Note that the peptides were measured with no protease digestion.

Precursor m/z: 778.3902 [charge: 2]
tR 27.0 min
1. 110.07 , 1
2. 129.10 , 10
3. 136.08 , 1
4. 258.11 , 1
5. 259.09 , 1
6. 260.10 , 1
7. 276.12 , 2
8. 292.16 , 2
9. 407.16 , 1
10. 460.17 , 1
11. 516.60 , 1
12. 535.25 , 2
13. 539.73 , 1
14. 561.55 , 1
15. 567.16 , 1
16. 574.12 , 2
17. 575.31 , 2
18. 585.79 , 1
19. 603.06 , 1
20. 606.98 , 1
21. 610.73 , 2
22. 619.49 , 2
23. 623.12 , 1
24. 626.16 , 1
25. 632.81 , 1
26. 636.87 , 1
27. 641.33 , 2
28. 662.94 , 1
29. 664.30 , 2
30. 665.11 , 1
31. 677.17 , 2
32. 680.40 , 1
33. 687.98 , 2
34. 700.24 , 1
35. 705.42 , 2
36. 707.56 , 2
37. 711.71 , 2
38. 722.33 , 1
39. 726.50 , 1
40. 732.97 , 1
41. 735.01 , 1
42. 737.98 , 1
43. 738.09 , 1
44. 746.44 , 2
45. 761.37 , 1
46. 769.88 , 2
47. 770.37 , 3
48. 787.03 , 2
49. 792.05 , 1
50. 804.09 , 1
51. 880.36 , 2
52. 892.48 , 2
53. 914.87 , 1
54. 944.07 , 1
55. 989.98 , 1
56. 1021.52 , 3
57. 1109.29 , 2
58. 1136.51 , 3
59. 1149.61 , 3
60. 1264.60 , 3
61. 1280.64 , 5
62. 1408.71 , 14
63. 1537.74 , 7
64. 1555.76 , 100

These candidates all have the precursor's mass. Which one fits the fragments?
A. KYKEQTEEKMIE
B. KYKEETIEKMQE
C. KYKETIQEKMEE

Option B.

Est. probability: 99%
Identified fragments:
136.08,Y immonium
258.11,y2-H2O
259.09,y2-NH3
276.12,y2
292.16,b2
407.16,y3
535.25,y4
575.31,b9++
632.81,y10++
664.30,y5
761.37,b6-H2O
769.88,precursor-NH3++
892.48,b7
1021.52,b8
1136.51,y9
1149.61,b9
1264.60,y10
1280.64,b10
1408.71,b11
1555.76,precursor